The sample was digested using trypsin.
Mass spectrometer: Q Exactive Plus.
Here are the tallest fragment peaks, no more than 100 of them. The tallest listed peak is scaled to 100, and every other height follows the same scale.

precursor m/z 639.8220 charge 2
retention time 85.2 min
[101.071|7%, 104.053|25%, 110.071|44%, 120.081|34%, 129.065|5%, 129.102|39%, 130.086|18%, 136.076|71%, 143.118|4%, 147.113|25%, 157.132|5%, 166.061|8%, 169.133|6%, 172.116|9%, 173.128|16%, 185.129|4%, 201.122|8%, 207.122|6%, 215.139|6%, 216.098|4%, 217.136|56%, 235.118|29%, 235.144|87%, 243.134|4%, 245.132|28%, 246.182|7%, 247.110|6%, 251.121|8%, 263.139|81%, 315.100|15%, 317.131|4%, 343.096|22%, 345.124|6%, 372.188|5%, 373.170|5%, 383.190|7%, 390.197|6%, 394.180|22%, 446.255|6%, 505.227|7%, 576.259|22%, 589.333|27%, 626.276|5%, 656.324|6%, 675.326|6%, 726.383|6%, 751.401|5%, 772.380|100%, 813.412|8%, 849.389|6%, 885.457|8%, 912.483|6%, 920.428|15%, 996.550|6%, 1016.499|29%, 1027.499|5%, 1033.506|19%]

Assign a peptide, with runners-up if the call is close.
YVMLPVADQDK
Reliability: 99%

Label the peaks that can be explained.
{"imm(Q)": 101.071, "imm(M)": 104.053, "y1-18": 129.102, "y1-17": 130.086, "imm(Y)": 136.076, "y1": 147.113, "a2": 235.144, "b2-18": 245.132, "b2": 263.139, "y3-18": 372.188, "y3-17": 373.170, "internal PVAD": 383.190, "y3": 390.197, "b3": 394.180, "y4": 505.227, "y5": 576.259, "internal PVADQD": 626.276, "y6": 675.326, "y7": 772.380, "y8": 885.457, "y9": 1016.499}

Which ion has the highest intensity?
Identity of m/z 772.380: y7 - the last 7 residues (PVADQDK), charge 1+.